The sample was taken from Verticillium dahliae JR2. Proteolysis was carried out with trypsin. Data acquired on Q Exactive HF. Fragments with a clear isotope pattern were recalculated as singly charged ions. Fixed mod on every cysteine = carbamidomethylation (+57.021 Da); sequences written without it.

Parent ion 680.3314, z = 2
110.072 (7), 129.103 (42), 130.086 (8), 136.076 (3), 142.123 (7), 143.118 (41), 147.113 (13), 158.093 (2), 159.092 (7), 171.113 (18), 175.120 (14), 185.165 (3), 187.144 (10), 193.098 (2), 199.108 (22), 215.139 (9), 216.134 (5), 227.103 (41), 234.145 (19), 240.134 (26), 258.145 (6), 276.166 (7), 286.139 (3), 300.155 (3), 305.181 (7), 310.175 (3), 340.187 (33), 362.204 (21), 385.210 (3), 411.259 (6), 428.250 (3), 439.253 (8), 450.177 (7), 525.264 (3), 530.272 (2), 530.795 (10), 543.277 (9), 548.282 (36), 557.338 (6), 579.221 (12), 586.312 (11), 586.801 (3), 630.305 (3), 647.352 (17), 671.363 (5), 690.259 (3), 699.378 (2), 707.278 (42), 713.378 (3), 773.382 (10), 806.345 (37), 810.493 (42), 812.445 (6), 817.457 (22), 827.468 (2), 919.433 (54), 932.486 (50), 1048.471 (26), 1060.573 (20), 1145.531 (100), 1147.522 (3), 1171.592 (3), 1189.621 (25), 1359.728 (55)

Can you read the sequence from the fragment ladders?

Precursor m/z 680.3314 at 2+ works out to 1358.648 Da neutral mass.

y series from the C-terminal end, starting value H2O + H+ (19.018):
y1 175.120: +156.102 = R
y3 450.177: +275.057 = possibly C(+57.02) + D (order not shown)
y4 579.221: +129.044 = E
y5 707.278: +128.057 = Q
y6 806.345: +99.067 = V
y7 919.433: +113.088 = L/I
y8 1048.471: +129.038 = E
y9 1145.531: +97.060 = P
Mass difference, last y ion to MH+: 214.12 = possibly L/I + T (order not shown)

These steps get as far as {214.12}PELVQE{275.057}R, leaving the gaps open. Mass does not tell L from I, so L stands for either.

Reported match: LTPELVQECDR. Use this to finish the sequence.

Gap 214.12 -> LT (214.132)
Gap 275.057 -> C(+57.02)D (275.058)
Calculated mass 1358.650 Da; observed 1358.648 Da.

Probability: 0.99
Peaks accounted for: {"y1 +R": 175.120, "y3 +CD": 450.177, "y4 +E": 579.221, "y5 +Q": 707.278, "y6 +V": 806.345, "y7 +L": 919.433, "y8 +E": 1048.471, "y9 +P": 1145.531, "b2 +LT": 215.139, "y1-NH3": 158.093, "y5-NH3": 690.259, "a2": 187.144, "int PEL": 340.187, "int PELV": 439.253}